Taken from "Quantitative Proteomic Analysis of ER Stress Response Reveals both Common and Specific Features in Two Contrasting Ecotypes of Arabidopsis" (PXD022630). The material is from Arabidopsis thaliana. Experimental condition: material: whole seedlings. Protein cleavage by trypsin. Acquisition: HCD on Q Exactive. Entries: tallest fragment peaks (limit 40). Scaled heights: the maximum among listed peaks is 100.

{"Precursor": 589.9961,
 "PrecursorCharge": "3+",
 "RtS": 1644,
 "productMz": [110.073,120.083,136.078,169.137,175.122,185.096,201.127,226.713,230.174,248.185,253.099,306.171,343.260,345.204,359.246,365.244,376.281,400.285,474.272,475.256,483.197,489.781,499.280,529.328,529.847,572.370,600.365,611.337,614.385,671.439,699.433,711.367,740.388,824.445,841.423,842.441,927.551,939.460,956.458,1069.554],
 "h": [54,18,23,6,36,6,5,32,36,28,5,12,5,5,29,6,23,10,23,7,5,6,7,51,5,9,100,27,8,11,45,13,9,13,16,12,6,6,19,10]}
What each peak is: 175.12 y1, 359.25 y3, 474.27 y4, 611.34 y5, 306.17 y5^2, 740.39 y6, 841.42 y7, 956.46 y8, 1069.55 y9, 400.29 b2, 529.33 b3, 600.37 b4, 699.43 b5, 927.55 b7, 572.37 a4, 671.44 a5, 253.10 internal HD, 483.20 internal DTEH, 110.07 immonium H, 230.17 whole tag
Putative peptide: [TMT6plex]-GLEAVLDTEHDAIR, almost certain
Mods: a TMT 6/10/11-plex tag on the N-terminus
Share of listed intensity explained: 69%
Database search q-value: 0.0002
Precursor neutral mass: 1766.966 Da
Residues whose order the peaks leave open: G1-L2, A12-I13